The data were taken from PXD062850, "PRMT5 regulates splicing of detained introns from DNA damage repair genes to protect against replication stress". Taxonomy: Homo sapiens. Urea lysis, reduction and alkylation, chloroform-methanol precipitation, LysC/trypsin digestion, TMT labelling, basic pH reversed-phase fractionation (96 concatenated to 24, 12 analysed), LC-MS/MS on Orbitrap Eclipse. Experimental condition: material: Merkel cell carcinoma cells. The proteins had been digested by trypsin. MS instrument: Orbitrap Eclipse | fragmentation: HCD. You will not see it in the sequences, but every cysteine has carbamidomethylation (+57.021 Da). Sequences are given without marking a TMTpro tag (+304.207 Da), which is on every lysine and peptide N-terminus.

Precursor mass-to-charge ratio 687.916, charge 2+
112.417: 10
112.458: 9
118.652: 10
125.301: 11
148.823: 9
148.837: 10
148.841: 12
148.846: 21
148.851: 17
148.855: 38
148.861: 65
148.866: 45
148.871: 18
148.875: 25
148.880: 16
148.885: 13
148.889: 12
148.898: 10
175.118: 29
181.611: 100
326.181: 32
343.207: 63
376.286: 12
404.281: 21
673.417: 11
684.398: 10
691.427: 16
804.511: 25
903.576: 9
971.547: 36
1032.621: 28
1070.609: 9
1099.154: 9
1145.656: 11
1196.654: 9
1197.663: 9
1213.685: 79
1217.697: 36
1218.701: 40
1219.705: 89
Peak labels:
343.207 y3
971.547 y9
326.181 y3-NH3
175.118 y1
1032.621 b7
804.511 b5
404.281 b1
691.427 b4
376.286 a1
673.417 b4-H2O
684.398 y6
903.576 b6
Rank 1: VSTVLVEPAR (confident, 99%)
Elemental formula: C55[13C]7H108N14[15N]2O18 | Share of listed intensity explained: 28% | Bonds covered: 6 of 9 | Organism: Homo sapiens | Residues whose order the peaks leave open: S2-V4, P8-A9